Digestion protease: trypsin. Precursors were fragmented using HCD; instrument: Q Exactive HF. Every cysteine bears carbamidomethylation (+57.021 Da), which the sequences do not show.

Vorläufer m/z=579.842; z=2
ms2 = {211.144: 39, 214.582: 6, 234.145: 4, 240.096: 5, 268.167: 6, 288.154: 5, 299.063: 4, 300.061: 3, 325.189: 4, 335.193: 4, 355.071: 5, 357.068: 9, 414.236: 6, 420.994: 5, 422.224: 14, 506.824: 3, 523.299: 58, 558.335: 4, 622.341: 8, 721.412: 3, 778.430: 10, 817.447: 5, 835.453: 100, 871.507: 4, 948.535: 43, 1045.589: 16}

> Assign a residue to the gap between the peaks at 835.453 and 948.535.
The residue matching the gap of 113.082 is leucine or isoleucine (L/I), residue mass 113.084.

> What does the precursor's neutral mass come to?
From (m/z − 1.00728) × 2 we get 1157.669 Da.

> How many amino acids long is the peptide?
11 residues.

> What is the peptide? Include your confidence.
IPIGGVK[+72.0211]STSK
Conf.: very likely, 90%
Other contenders: nothing close

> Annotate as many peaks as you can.
b2 (211.144) | y2 (234.145) | PIG internal (268.167) | K[+72.0211]S internal (288.154) | PIGG internal (325.189) | y3 (335.193) | GGVK[+72.0211] internal (414.236) | y4 (422.224) | y10^2+ (523.299) | y5 (622.341) | y6 (721.412) | y7 (778.430) | y8-H2O (817.447) | y8 (835.453) | y9 (948.535) | y10 (1045.589)

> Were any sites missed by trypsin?
Count: 0.

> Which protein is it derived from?
E3 ubiquitin-protein ligase RBBP6 (RBBP6, Q7Z6E9), residues 75 to 85.

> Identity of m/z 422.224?
The ion observed at m/z 422.224 is y4. It represents the last 4 residues (STSK), charge 1+.

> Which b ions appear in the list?
b2.